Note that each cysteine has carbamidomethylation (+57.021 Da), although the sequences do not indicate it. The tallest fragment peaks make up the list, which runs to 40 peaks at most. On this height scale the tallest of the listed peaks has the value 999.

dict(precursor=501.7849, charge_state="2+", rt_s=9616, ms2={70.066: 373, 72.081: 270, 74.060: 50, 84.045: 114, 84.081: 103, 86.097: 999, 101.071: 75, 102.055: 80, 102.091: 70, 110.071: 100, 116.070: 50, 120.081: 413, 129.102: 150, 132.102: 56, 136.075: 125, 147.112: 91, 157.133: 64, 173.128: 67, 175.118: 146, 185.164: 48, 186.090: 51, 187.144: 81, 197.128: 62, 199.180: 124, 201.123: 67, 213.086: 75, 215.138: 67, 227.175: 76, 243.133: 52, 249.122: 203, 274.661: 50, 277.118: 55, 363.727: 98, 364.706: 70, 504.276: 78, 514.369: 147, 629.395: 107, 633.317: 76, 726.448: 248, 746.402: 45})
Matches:
1. FEPDILLR	98%
Precursor error: +0.7 ppm
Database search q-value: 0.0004
From protein: AMP deaminase (ampd2b, A0A8M3AV69)
Protein positions: 129-136
Taxon: Danio rerio
Measured neutral mass: 1001.555 Da
Peak assignments: 175.118 [y1], 514.369 [y4], 629.395 [y5], 726.448 [y6], 363.727 [y6²⁺], 277.118 [b2], 249.122 [a2], 199.180 [internal IL-CO], 213.086 [internal PD], 227.175 [internal IL], 70.066 [imm(P)], 84.045 [imm(E-H2O)], 86.097 [imm(L/I)], 102.055 [imm(E)], 120.081 [imm(F)]

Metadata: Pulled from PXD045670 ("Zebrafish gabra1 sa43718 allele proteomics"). Organism: Danio rerio. Experimental condition: material: whole brain homogenate. Digestion: trypsin. Instrument for these spectra: Q Exactive.